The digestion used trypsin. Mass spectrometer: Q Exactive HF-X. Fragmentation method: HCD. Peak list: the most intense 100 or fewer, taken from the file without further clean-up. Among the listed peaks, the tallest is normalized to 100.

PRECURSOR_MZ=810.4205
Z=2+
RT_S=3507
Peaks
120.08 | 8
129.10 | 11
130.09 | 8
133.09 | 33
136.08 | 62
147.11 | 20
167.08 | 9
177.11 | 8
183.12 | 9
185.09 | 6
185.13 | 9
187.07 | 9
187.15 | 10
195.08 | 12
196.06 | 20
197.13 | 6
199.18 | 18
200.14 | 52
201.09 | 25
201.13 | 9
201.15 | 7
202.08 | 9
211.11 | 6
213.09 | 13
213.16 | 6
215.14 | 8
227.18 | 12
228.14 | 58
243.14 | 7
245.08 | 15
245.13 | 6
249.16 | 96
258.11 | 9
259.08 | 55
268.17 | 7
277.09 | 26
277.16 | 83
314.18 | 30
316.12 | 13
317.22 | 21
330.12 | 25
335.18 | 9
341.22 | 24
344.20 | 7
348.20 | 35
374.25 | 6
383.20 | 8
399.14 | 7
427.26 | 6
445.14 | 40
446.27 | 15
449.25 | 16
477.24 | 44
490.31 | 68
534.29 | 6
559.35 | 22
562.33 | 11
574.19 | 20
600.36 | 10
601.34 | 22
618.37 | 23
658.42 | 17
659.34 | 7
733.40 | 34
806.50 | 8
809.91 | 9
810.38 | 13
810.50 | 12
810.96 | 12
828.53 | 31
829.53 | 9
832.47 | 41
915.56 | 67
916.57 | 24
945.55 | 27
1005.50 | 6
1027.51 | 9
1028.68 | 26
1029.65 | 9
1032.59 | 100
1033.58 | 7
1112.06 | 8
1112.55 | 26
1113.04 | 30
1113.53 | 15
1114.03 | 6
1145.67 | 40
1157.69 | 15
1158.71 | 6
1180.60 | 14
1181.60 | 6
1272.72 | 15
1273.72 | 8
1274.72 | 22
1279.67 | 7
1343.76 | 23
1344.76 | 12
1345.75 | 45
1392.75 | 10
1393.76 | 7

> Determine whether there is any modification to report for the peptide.
Yes, this peptide has oxidation on M2.

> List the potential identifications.
EM[Oxidation]ADELSGLVLEGLK [0.90]

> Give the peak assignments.
y1-H2O: 129.10
y1-NH3: 130.09
y1: 147.11
b2-CH4SO: 213.09
b2-H2O: 259.08
b2: 277.09
internal ADE: 316.12
y3: 317.22
b3-H2O: 330.12
b4-H2O: 445.14
y4: 446.27
y5: 559.35
b5-H2O: 574.19
y6: 658.42
y8: 828.53
y8 13C: 829.53
y9: 915.56
y9 13C: 916.57
y11: 1157.69
y12: 1272.72
y12 13C: 1273.72
y13: 1343.76
y13 13C: 1344.76

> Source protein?
ASCH domain-containing protein (RAK27_02920, A0AAW9K1E6, Carnobacterium maltaromaticum), residues 20 to 34.

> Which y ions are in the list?
y1, y3, y4, y5, y6, y8, y9, y11, y12 and y13.